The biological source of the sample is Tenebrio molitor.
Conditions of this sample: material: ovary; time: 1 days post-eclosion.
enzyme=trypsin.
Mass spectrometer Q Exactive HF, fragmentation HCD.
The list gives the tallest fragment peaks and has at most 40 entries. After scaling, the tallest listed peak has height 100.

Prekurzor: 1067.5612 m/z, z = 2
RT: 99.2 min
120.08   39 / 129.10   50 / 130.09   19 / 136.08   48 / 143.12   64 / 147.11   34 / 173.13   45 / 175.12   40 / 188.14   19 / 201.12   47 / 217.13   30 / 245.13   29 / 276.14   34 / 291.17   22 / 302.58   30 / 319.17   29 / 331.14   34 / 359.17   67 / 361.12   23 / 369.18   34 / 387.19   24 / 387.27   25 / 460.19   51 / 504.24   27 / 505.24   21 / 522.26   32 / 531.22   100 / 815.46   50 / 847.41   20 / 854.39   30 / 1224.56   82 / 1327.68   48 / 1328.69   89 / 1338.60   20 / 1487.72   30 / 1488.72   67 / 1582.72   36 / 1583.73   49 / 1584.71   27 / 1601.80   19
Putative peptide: FQANLDVQQFKPEEITVK
P(correct): 60%
Also possible: none of these [40%]
Measured neutral mass: 2133.108 Da
Explained peaks: 815.46 y7, 129.10 y1-H2O, 120.08 F immonium, 276.14 b2, 147.11 y1, 130.09 y1-NH3